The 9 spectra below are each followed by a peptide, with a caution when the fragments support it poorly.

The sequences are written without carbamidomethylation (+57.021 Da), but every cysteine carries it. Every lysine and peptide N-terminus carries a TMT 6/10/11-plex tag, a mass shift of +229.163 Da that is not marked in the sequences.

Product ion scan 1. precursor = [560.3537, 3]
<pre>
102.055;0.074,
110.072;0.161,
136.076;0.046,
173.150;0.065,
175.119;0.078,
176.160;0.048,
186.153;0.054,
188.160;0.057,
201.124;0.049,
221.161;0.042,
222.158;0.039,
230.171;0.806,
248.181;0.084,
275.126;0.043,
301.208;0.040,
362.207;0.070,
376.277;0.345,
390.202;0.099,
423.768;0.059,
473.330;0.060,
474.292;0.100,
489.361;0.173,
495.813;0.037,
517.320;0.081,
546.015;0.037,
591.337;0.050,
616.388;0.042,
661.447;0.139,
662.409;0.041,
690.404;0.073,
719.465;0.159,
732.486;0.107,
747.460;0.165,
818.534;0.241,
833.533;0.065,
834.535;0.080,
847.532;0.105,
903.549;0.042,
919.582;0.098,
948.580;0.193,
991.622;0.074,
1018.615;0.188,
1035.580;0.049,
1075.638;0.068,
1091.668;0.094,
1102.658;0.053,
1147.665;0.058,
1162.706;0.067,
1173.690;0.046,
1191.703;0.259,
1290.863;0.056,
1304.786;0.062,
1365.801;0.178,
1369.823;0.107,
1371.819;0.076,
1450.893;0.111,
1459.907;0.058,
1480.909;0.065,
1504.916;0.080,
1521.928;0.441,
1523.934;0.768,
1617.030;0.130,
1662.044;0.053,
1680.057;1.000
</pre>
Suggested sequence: CKVTATALK 0.99
Monoisotopic mass: 1678.0420 Da
Mass error: -1.6 ppm
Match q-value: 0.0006
Order taken from the database: T6-A7
Assignments:
<pre>
102.055;0.074 "unassigned",
110.072;0.161 "unassigned",
136.076;0.046 "unassigned",
173.150;0.065 "unassigned",
175.119;0.078 "unassigned",
176.160;0.048 "unassigned",
186.153;0.054 "unassigned",
188.160;0.057 "unassigned",
201.124;0.049 "unassigned",
221.161;0.042 "unassigned",
222.158;0.039 "unassigned",
230.171;0.806 "whole tag",
248.181;0.084 "unassigned",
275.126;0.043 "unassigned",
301.208;0.040 "unassigned",
362.207;0.070 "a1",
376.277;0.345 "y1",
390.202;0.099 "b1",
423.768;0.059 "b3^2",
473.330;0.060 "unassigned",
474.292;0.100 "b4^2",
489.361;0.173 "y2",
495.813;0.037 "unassigned",
517.320;0.081 "unassigned",
546.015;0.037 "unassigned",
591.337;0.050 "unassigned",
616.388;0.042 "unassigned",
661.447;0.139 "y4",
662.409;0.041 "unassigned",
690.404;0.073 "unassigned",
719.465;0.159 "a2",
732.486;0.107 "y5",
747.460;0.165 "b2",
818.534;0.241 "a3",
833.533;0.065 "y6",
834.535;0.080 "unassigned",
847.532;0.105 "unassigned",
903.549;0.042 "unassigned",
919.582;0.098 "unassigned",
948.580;0.193 "unassigned",
991.622;0.074 "unassigned",
1018.615;0.188 "b5",
1035.580;0.049 "unassigned",
1075.638;0.068 "unassigned",
1091.668;0.094 "unassigned",
1102.658;0.053 "unassigned",
1147.665;0.058 "unassigned",
1162.706;0.067 "unassigned",
1173.690;0.046 "unassigned",
1191.703;0.259 "unassigned",
1290.863;0.056 "unassigned",
1304.786;0.062 "unassigned",
1365.801;0.178 "unassigned",
1369.823;0.107 "unassigned",
1371.819;0.076 "unassigned",
1450.893;0.111 "unassigned",
1459.907;0.058 "unassigned",
1480.909;0.065 "unassigned",
1504.916;0.080 "unassigned",
1521.928;0.441 "unassigned",
1523.934;0.768 "unassigned",
1617.030;0.130 "unassigned",
1662.044;0.053 "unassigned",
1680.057;1.000 "unassigned"
</pre>

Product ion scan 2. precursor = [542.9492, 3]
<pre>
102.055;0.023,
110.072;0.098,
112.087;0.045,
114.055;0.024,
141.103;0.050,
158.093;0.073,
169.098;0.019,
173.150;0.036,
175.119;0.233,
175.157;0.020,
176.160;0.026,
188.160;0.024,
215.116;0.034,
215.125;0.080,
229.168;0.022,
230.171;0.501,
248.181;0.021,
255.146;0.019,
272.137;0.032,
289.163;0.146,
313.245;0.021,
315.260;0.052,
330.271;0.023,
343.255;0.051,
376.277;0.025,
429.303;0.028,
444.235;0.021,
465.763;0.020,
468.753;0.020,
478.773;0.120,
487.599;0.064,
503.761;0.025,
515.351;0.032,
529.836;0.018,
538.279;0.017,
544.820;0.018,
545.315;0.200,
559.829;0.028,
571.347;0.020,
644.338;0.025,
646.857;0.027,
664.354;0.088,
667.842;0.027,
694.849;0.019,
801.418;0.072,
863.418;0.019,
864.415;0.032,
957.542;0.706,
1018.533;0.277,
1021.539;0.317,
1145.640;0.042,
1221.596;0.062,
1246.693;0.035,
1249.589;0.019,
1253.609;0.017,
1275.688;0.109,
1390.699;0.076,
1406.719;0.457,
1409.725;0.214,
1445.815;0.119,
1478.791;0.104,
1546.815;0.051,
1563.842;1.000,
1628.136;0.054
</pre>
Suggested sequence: ISDM(ox)CKENR 0.90
Monoisotopic mass: 1625.8271 Da
Mass error: -0.8 ppm
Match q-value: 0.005
Order taken from the database: S2-D3, M4-E7
Assignments:
<pre>
102.055;0.023 "imm(E)",
110.072;0.098 "unassigned",
112.087;0.045 "imm(R-17)",
114.055;0.024 "unassigned",
141.103;0.050 "unassigned",
158.093;0.073 "y1-17",
169.098;0.019 "unassigned",
173.150;0.036 "unassigned",
175.119;0.233 "y1",
175.157;0.020 "unassigned",
176.160;0.026 "unassigned",
188.160;0.024 "unassigned",
215.116;0.034 "unassigned",
215.125;0.080 "unassigned",
229.168;0.022 "unassigned",
230.171;0.501 "whole tag",
248.181;0.021 "unassigned",
255.146;0.019 "unassigned",
272.137;0.032 "y2-17",
289.163;0.146 "y2",
313.245;0.021 "unassigned",
315.260;0.052 "a1",
330.271;0.023 "unassigned",
343.255;0.051 "b1",
376.277;0.025 "unassigned",
429.303;0.028 "unassigned",
444.235;0.021 "unassigned",
465.763;0.020 "unassigned",
468.753;0.020 "unassigned",
478.773;0.120 "unassigned",
487.599;0.064 "unassigned",
503.761;0.025 "unassigned",
515.351;0.032 "unassigned",
529.836;0.018 "unassigned",
538.279;0.017 "unassigned",
544.820;0.018 "unassigned",
545.315;0.200 "b3",
559.829;0.028 "unassigned",
571.347;0.020 "unassigned",
644.338;0.025 "unassigned",
646.857;0.027 "unassigned",
664.354;0.088 "unassigned",
667.842;0.027 "unassigned",
694.849;0.019 "unassigned",
801.418;0.072 "unassigned",
863.418;0.019 "unassigned",
864.415;0.032 "unassigned",
957.542;0.706 "unassigned",
1018.533;0.277 "y6-64",
1021.539;0.317 "unassigned",
1145.640;0.042 "b6-64",
1221.596;0.062 "unassigned",
1246.693;0.035 "unassigned",
1249.589;0.019 "unassigned",
1253.609;0.017 "unassigned",
1275.688;0.109 "unassigned",
1390.699;0.076 "unassigned",
1406.719;0.457 "unassigned",
1409.725;0.214 "unassigned",
1445.815;0.119 "unassigned",
1478.791;0.104 "unassigned",
1546.815;0.051 "unassigned",
1563.842;1.000 "unassigned",
1628.136;0.054 "unassigned"
</pre>

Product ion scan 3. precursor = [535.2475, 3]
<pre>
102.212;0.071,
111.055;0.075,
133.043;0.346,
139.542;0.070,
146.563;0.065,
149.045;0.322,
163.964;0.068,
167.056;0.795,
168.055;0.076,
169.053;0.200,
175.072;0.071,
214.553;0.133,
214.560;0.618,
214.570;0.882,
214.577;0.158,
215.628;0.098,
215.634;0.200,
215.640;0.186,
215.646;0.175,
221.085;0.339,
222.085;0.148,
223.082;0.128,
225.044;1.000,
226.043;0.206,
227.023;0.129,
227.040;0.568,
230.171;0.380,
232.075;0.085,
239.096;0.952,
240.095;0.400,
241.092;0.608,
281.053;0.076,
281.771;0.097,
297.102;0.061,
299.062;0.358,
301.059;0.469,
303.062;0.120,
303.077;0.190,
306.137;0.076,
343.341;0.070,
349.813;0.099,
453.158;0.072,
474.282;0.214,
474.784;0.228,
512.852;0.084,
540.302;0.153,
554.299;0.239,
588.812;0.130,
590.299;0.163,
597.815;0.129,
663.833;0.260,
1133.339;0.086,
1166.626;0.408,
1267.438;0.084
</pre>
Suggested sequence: GTSDKCSCCA 0.90
Monoisotopic mass: 1602.7206 Da
Mass error: +0.0 ppm
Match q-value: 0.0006
Order taken from the database: G1-D4, C8-A10
Assignments:
<pre>
102.212;0.071 "unassigned",
111.055;0.075 "unassigned",
133.043;0.346 "imm(C(cam))",
139.542;0.070 "unassigned",
146.563;0.065 "unassigned",
149.045;0.322 "unassigned",
163.964;0.068 "unassigned",
167.056;0.795 "unassigned",
168.055;0.076 "unassigned",
169.053;0.200 "unassigned",
175.072;0.071 "unassigned",
214.553;0.133 "unassigned",
214.560;0.618 "unassigned",
214.570;0.882 "unassigned",
214.577;0.158 "unassigned",
215.628;0.098 "unassigned",
215.634;0.200 "unassigned",
215.640;0.186 "unassigned",
215.646;0.175 "unassigned",
221.085;0.339 "unassigned",
222.085;0.148 "unassigned",
223.082;0.128 "unassigned",
225.044;1.000 "unassigned",
226.043;0.206 "unassigned",
227.023;0.129 "unassigned",
227.040;0.568 "unassigned",
230.171;0.380 "whole tag",
232.075;0.085 "y2-18",
239.096;0.952 "unassigned",
240.095;0.400 "unassigned",
241.092;0.608 "unassigned",
281.053;0.076 "unassigned",
281.771;0.097 "unassigned",
297.102;0.061 "unassigned",
299.062;0.358 "unassigned",
301.059;0.469 "unassigned",
303.062;0.120 "unassigned",
303.077;0.190 "unassigned",
306.137;0.076 "unassigned",
343.341;0.070 "unassigned",
349.813;0.099 "unassigned",
453.158;0.072 "unassigned",
474.282;0.214 "b5^2",
474.784;0.228 "b5^2 M+1",
512.852;0.084 "unassigned",
540.302;0.153 "unassigned",
554.299;0.239 "b6^2",
588.812;0.130 "b7-18^2",
590.299;0.163 "b4",
597.815;0.129 "b7^2",
663.833;0.260 "unassigned",
1133.339;0.086 "unassigned",
1166.626;0.408 "unassigned",
1267.438;0.084 "unassigned"
</pre>

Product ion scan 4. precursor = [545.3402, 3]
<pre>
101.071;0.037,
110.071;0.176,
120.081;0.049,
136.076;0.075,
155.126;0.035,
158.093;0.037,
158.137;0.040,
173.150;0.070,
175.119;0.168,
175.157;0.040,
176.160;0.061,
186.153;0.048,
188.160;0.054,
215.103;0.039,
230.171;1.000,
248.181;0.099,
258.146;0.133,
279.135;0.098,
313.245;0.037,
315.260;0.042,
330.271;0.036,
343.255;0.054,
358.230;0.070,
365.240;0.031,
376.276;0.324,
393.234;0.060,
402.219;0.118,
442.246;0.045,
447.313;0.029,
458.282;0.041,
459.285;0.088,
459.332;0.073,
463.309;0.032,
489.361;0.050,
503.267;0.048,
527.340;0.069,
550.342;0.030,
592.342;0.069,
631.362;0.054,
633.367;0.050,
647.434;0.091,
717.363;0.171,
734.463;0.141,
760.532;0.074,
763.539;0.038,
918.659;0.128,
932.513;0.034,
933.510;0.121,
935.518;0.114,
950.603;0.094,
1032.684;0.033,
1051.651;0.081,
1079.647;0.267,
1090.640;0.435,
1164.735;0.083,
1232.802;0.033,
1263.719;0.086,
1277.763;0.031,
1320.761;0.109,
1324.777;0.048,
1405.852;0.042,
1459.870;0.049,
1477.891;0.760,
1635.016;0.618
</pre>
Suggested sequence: GDTVDLAKK 0.90
Monoisotopic mass: 1633.0019 Da
Mass error: -1.9 ppm
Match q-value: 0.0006
Order taken from the database: G1-D2, L6-K8
Assignments:
<pre>
101.071;0.037 "unassigned",
110.071;0.176 "unassigned",
120.081;0.049 "unassigned",
136.076;0.075 "unassigned",
155.126;0.035 "unassigned",
158.093;0.037 "unassigned",
158.137;0.040 "unassigned",
173.150;0.070 "unassigned",
175.119;0.168 "unassigned",
175.157;0.040 "unassigned",
176.160;0.061 "unassigned",
186.153;0.048 "unassigned",
188.160;0.054 "unassigned",
215.103;0.039 "unassigned",
230.171;1.000 "whole tag",
248.181;0.099 "unassigned",
258.146;0.133 "unassigned",
279.135;0.098 "unassigned",
313.245;0.037 "unassigned",
315.260;0.042 "unassigned",
330.271;0.036 "unassigned",
343.255;0.054 "unassigned",
358.230;0.070 "unassigned",
365.240;0.031 "unassigned",
376.276;0.324 "y1",
393.234;0.060 "unassigned",
402.219;0.118 "b2",
442.246;0.045 "unassigned",
447.313;0.029 "unassigned",
458.282;0.041 "unassigned",
459.285;0.088 "unassigned",
459.332;0.073 "y4^2",
463.309;0.032 "unassigned",
489.361;0.050 "unassigned",
503.267;0.048 "b3",
527.340;0.069 "unassigned",
550.342;0.030 "unassigned",
592.342;0.069 "unassigned",
631.362;0.054 "unassigned",
633.367;0.050 "unassigned",
647.434;0.091 "unassigned",
717.363;0.171 "b5",
734.463;0.141 "unassigned",
760.532;0.074 "unassigned",
763.539;0.038 "unassigned",
918.659;0.128 "unassigned",
932.513;0.034 "unassigned",
933.510;0.121 "unassigned",
935.518;0.114 "unassigned",
950.603;0.094 "unassigned",
1032.684;0.033 "y5",
1051.651;0.081 "unassigned",
1079.647;0.267 "unassigned",
1090.640;0.435 "unassigned",
1164.735;0.083 "unassigned",
1232.802;0.033 "y7",
1263.719;0.086 "unassigned",
1277.763;0.031 "unassigned",
1320.761;0.109 "unassigned",
1324.777;0.048 "unassigned",
1405.852;0.042 "unassigned",
1459.870;0.049 "unassigned",
1477.891;0.760 "unassigned",
1635.016;0.618 "unassigned"
</pre>

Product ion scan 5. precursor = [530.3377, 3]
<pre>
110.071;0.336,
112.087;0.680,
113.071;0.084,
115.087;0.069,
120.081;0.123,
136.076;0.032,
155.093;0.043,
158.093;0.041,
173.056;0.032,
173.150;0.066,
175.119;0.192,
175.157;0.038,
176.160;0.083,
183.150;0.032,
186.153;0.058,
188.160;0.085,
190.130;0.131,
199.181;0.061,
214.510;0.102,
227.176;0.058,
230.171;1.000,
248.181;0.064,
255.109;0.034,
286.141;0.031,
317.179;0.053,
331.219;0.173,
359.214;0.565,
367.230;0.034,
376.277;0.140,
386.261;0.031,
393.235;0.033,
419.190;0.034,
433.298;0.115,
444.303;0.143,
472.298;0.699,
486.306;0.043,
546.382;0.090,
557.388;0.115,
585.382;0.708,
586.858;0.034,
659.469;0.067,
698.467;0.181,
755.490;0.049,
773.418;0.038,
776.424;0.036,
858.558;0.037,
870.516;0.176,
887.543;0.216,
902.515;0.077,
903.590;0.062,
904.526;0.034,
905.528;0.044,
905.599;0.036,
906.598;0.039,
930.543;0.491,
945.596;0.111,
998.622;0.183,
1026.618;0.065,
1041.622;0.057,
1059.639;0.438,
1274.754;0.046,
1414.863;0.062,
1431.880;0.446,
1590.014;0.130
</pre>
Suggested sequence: NKNDILGK 0.90
Monoisotopic mass: 1587.9917 Da
Mass error: -0.3 ppm
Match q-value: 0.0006
Order taken from the database: N1-D4
Assignments:
<pre>
110.071;0.336 "unassigned",
112.087;0.680 "unassigned",
113.071;0.084 "unassigned",
115.087;0.069 "unassigned",
120.081;0.123 "unassigned",
136.076;0.032 "unassigned",
155.093;0.043 "unassigned",
158.093;0.041 "unassigned",
173.056;0.032 "unassigned",
173.150;0.066 "unassigned",
175.119;0.192 "unassigned",
175.157;0.038 "unassigned",
176.160;0.083 "unassigned",
183.150;0.032 "unassigned",
186.153;0.058 "unassigned",
188.160;0.085 "unassigned",
190.130;0.131 "unassigned",
199.181;0.061 "unassigned",
214.510;0.102 "unassigned",
227.176;0.058 "unassigned",
230.171;1.000 "whole tag",
248.181;0.064 "unassigned",
255.109;0.034 "unassigned",
286.141;0.031 "unassigned",
317.179;0.053 "unassigned",
331.219;0.173 "unassigned",
359.214;0.565 "unassigned",
367.230;0.034 "unassigned",
376.277;0.140 "y1",
386.261;0.031 "unassigned",
393.235;0.033 "unassigned",
419.190;0.034 "unassigned",
433.298;0.115 "y2",
444.303;0.143 "unassigned",
472.298;0.699 "unassigned",
486.306;0.043 "unassigned",
546.382;0.090 "y3",
557.388;0.115 "unassigned",
585.382;0.708 "unassigned",
586.858;0.034 "unassigned",
659.469;0.067 "y4",
698.467;0.181 "unassigned",
755.490;0.049 "unassigned",
773.418;0.038 "unassigned",
776.424;0.036 "unassigned",
858.558;0.037 "unassigned",
870.516;0.176 "unassigned",
887.543;0.216 "unassigned",
902.515;0.077 "unassigned",
903.590;0.062 "unassigned",
904.526;0.034 "unassigned",
905.528;0.044 "unassigned",
905.599;0.036 "unassigned",
906.598;0.039 "unassigned",
930.543;0.491 "b4",
945.596;0.111 "unassigned",
998.622;0.183 "unassigned",
1026.618;0.065 "unassigned",
1041.622;0.057 "unassigned",
1059.639;0.438 "unassigned",
1274.754;0.046 "unassigned",
1414.863;0.062 "unassigned",
1431.880;0.446 "unassigned",
1590.014;0.130 "unassigned"
</pre>

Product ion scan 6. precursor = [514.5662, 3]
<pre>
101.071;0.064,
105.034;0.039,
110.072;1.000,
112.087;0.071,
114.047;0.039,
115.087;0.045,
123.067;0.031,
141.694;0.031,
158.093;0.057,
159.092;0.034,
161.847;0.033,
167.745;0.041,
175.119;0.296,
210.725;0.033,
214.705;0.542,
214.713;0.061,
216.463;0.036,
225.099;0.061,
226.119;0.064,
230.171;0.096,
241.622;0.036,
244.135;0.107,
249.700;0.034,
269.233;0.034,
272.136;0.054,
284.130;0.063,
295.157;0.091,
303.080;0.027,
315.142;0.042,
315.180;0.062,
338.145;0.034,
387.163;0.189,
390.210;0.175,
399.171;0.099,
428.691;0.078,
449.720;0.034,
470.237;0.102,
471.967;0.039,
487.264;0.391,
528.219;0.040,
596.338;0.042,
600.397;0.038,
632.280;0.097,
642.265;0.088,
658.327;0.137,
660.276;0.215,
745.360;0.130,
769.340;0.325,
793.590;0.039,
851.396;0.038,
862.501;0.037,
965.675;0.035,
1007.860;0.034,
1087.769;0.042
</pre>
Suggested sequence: GEAGNSDSM(ox)CLR 0.75
Assignments:
<pre>
101.071;0.064 "unassigned",
105.034;0.039 "unassigned",
110.072;1.000 "unassigned",
112.087;0.071 "imm(R-17)",
114.047;0.039 "unassigned",
115.087;0.045 "unassigned",
123.067;0.031 "unassigned",
141.694;0.031 "unassigned",
158.093;0.057 "y1-17",
159.092;0.034 "unassigned",
161.847;0.033 "unassigned",
167.745;0.041 "unassigned",
175.119;0.296 "y1",
210.725;0.033 "unassigned",
214.705;0.542 "unassigned",
214.713;0.061 "unassigned",
216.463;0.036 "unassigned",
225.099;0.061 "unassigned",
226.119;0.064 "unassigned",
230.171;0.096 "whole tag",
241.622;0.036 "unassigned",
244.135;0.107 "unassigned",
249.700;0.034 "unassigned",
269.233;0.034 "unassigned",
272.136;0.054 "unassigned",
284.130;0.063 "unassigned",
295.157;0.091 "unassigned",
303.080;0.027 "unassigned",
315.142;0.042 "unassigned",
315.180;0.062 "unassigned",
338.145;0.034 "unassigned",
387.163;0.189 "unassigned",
390.210;0.175 "unassigned",
399.171;0.099 "y6^2",
428.691;0.078 "unassigned",
449.720;0.034 "unassigned",
470.237;0.102 "unassigned",
471.967;0.039 "unassigned",
487.264;0.391 "b3",
528.219;0.040 "y9^2",
596.338;0.042 "unassigned",
600.397;0.038 "unassigned",
632.280;0.097 "unassigned",
642.265;0.088 "unassigned",
658.327;0.137 "b5",
660.276;0.215 "unassigned",
745.360;0.130 "b6",
769.340;0.325 "unassigned",
793.590;0.039 "unassigned",
851.396;0.038 "unassigned",
862.501;0.037 "unassigned",
965.675;0.035 "unassigned",
1007.860;0.034 "unassigned",
1087.769;0.042 "unassigned"
</pre>

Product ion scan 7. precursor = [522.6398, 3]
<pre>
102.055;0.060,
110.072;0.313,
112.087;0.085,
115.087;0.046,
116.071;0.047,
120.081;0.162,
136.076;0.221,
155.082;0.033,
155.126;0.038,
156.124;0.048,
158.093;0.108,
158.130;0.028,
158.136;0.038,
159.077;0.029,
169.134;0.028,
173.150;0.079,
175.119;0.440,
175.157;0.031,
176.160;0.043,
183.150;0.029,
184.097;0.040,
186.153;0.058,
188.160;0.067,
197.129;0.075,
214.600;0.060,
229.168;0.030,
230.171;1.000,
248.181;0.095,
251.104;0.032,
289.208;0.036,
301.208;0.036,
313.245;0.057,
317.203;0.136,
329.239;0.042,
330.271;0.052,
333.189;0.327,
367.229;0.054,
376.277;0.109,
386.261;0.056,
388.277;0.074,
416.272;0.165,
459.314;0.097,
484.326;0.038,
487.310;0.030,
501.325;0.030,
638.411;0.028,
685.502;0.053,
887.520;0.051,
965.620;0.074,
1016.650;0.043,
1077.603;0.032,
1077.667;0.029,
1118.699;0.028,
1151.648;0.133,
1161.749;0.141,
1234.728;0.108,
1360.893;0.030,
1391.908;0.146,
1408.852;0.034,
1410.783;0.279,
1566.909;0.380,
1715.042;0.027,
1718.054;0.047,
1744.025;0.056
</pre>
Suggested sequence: SVPTFKDGTR 0.98
Monoisotopic mass: 1564.8979 Da
Mass error: -0.2 ppm
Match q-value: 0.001
Order taken from the database: P3-K6, G8-T9
Assignments:
<pre>
102.055;0.060 "unassigned",
110.072;0.313 "unassigned",
112.087;0.085 "imm(R-17)",
115.087;0.046 "unassigned",
116.071;0.047 "unassigned",
120.081;0.162 "imm(F)",
136.076;0.221 "unassigned",
155.082;0.033 "unassigned",
155.126;0.038 "unassigned",
156.124;0.048 "unassigned",
158.093;0.108 "y1-17",
158.130;0.028 "unassigned",
158.136;0.038 "unassigned",
159.077;0.029 "unassigned",
169.134;0.028 "unassigned",
173.150;0.079 "unassigned",
175.119;0.440 "y1",
175.157;0.031 "unassigned",
176.160;0.043 "unassigned",
183.150;0.029 "unassigned",
184.097;0.040 "unassigned",
186.153;0.058 "unassigned",
188.160;0.067 "unassigned",
197.129;0.075 "unassigned",
214.600;0.060 "unassigned",
229.168;0.030 "unassigned",
230.171;1.000 "whole tag",
248.181;0.095 "unassigned",
251.104;0.032 "unassigned",
289.208;0.036 "a1",
301.208;0.036 "unassigned",
313.245;0.057 "unassigned",
317.203;0.136 "b1",
329.239;0.042 "unassigned",
330.271;0.052 "unassigned",
333.189;0.327 "y3",
367.229;0.054 "unassigned",
376.277;0.109 "unassigned",
386.261;0.056 "unassigned",
388.277;0.074 "a2",
416.272;0.165 "b2",
459.314;0.097 "unassigned",
484.326;0.038 "unassigned",
487.310;0.030 "unassigned",
501.325;0.030 "unassigned",
638.411;0.028 "unassigned",
685.502;0.053 "unassigned",
887.520;0.051 "unassigned",
965.620;0.074 "unassigned",
1016.650;0.043 "unassigned",
1077.603;0.032 "unassigned",
1077.667;0.029 "unassigned",
1118.699;0.028 "b6",
1151.648;0.133 "unassigned",
1161.749;0.141 "unassigned",
1234.728;0.108 "unassigned",
1360.893;0.030 "unassigned",
1391.908;0.146 "unassigned",
1408.852;0.034 "unassigned",
1410.783;0.279 "unassigned",
1566.909;0.380 "unassigned",
1715.042;0.027 "unassigned",
1718.054;0.047 "unassigned",
1744.025;0.056 "unassigned"
</pre>

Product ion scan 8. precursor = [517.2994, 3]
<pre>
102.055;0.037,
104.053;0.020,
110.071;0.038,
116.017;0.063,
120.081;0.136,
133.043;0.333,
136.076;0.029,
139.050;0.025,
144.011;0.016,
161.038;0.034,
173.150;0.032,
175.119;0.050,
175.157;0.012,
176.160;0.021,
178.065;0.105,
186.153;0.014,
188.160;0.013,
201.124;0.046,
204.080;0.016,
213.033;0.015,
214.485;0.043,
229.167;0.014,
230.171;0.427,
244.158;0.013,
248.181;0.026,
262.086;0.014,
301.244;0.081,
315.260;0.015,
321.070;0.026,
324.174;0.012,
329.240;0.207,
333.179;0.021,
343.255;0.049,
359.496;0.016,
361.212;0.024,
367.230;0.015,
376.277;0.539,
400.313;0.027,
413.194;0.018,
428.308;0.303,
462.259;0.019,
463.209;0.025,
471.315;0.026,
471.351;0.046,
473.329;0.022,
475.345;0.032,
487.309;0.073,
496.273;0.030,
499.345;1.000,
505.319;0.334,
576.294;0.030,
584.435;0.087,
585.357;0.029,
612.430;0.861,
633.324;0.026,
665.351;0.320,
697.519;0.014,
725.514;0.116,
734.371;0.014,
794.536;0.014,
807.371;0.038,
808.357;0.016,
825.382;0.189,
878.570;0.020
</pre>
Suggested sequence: VVALICCEK 0.99
Monoisotopic mass: 1548.8774 Da
Mass error: -0.6 ppm
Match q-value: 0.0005
Order taken from the database: none
Assignments:
<pre>
102.055;0.037 "imm(E)",
104.053;0.020 "unassigned",
110.071;0.038 "unassigned",
116.017;0.063 "unassigned",
120.081;0.136 "unassigned",
133.043;0.333 "imm(C(cam))",
136.076;0.029 "unassigned",
139.050;0.025 "unassigned",
144.011;0.016 "unassigned",
161.038;0.034 "unassigned",
173.150;0.032 "unassigned",
175.119;0.050 "unassigned",
175.157;0.012 "unassigned",
176.160;0.021 "unassigned",
178.065;0.105 "unassigned",
186.153;0.014 "unassigned",
188.160;0.013 "unassigned",
201.124;0.046 "unassigned",
204.080;0.016 "unassigned",
213.033;0.015 "unassigned",
214.485;0.043 "unassigned",
229.167;0.014 "unassigned",
230.171;0.427 "whole tag",
244.158;0.013 "y2-18^2",
248.181;0.026 "unassigned",
262.086;0.014 "unassigned",
301.244;0.081 "a1",
315.260;0.015 "unassigned",
321.070;0.026 "internal CC",
324.174;0.012 "y3-18^2",
329.240;0.207 "b1",
333.179;0.021 "y3^2",
343.255;0.049 "unassigned",
359.496;0.016 "unassigned",
361.212;0.024 "unassigned",
367.230;0.015 "unassigned",
376.277;0.539 "y1",
400.313;0.027 "a2",
413.194;0.018 "y4^2",
428.308;0.303 "b2",
462.259;0.019 "unassigned",
463.209;0.025 "unassigned",
471.315;0.026 "unassigned",
471.351;0.046 "a3",
473.329;0.022 "unassigned",
475.345;0.032 "unassigned",
487.309;0.073 "y2-18",
496.273;0.030 "unassigned",
499.345;1.000 "b3",
505.319;0.334 "y2",
576.294;0.030 "unassigned",
584.435;0.087 "a4",
585.357;0.029 "unassigned",
612.430;0.861 "b4",
633.324;0.026 "unassigned",
665.351;0.320 "y3",
697.519;0.014 "a5",
725.514;0.116 "b5",
734.371;0.014 "unassigned",
794.536;0.014 "unassigned",
807.371;0.038 "y4-18",
808.357;0.016 "y4-17",
825.382;0.189 "y4",
878.570;0.020 "unassigned"
</pre>

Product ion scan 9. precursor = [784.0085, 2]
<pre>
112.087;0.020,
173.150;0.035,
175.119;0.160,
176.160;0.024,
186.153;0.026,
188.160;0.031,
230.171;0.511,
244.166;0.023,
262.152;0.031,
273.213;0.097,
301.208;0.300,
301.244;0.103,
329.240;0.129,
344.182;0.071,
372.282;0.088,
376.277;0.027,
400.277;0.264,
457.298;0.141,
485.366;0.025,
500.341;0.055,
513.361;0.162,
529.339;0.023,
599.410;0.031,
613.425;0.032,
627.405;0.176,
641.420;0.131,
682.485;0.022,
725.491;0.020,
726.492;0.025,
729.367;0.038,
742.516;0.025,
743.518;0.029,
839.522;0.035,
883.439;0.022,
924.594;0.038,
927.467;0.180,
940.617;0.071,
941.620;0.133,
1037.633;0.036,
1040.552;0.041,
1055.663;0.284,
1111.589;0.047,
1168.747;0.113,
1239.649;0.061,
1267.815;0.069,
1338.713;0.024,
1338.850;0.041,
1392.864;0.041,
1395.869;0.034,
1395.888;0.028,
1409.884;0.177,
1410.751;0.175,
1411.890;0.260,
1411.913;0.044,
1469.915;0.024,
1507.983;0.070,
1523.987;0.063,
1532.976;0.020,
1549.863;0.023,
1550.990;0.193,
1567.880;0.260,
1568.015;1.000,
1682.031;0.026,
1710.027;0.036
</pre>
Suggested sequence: AVLNPTPIKR 0.99
Monoisotopic mass: 1566.0023 Da
Mass error: +0.1 ppm
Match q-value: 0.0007
Order taken from the database: P5-T6, P7-K9
Assignments:
<pre>
112.087;0.020 "imm(R-17)",
173.150;0.035 "unassigned",
175.119;0.160 "y1",
176.160;0.024 "unassigned",
186.153;0.026 "unassigned",
188.160;0.031 "unassigned",
230.171;0.511 "whole tag",
244.166;0.023 "unassigned",
262.152;0.031 "unassigned",
273.213;0.097 "a1",
301.208;0.300 "b1",
301.244;0.103 "unassigned",
329.240;0.129 "unassigned",
344.182;0.071 "unassigned",
372.282;0.088 "a2",
376.277;0.027 "unassigned",
400.277;0.264 "b2",
457.298;0.141 "unassigned",
485.366;0.025 "a3",
500.341;0.055 "unassigned",
513.361;0.162 "b3",
529.339;0.023 "unassigned",
599.410;0.031 "a4",
613.425;0.032 "unassigned",
627.405;0.176 "b4",
641.420;0.131 "unassigned",
682.485;0.022 "unassigned",
725.491;0.020 "y4-17",
726.492;0.025 "unassigned",
729.367;0.038 "unassigned",
742.516;0.025 "y4",
743.518;0.029 "unassigned",
839.522;0.035 "unassigned",
883.439;0.022 "unassigned",
924.594;0.038 "unassigned",
927.467;0.180 "unassigned",
940.617;0.071 "y6",
941.620;0.133 "unassigned",
1037.633;0.036 "y7-17",
1040.552;0.041 "unassigned",
1055.663;0.284 "unassigned",
1111.589;0.047 "unassigned",
1168.747;0.113 "unassigned",
1239.649;0.061 "unassigned",
1267.815;0.069 "unassigned",
1338.713;0.024 "unassigned",
1338.850;0.041 "unassigned",
1392.864;0.041 "unassigned",
1395.869;0.034 "unassigned",
1395.888;0.028 "unassigned",
1409.884;0.177 "unassigned",
1410.751;0.175 "unassigned",
1411.890;0.260 "unassigned",
1411.913;0.044 "unassigned",
1469.915;0.024 "unassigned",
1507.983;0.070 "unassigned",
1523.987;0.063 "unassigned",
1532.976;0.020 "unassigned",
1549.863;0.023 "unassigned",
1550.990;0.193 "unassigned",
1567.880;0.260 "unassigned",
1568.015;1.000 "unassigned",
1682.031;0.026 "unassigned",
1710.027;0.036 "unassigned"
</pre>

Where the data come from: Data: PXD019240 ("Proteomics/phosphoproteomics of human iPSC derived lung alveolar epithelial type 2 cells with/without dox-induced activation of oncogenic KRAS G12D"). In terms of species, the sample is from Homo sapiens. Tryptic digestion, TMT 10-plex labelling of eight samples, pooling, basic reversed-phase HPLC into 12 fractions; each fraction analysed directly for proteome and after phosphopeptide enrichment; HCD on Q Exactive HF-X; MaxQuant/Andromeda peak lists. Protease: trypsin. Note that the instrument was Q Exactive HF-X. Processing: isotope clusters collapsed and converted to charge 1; other peaks left as measured.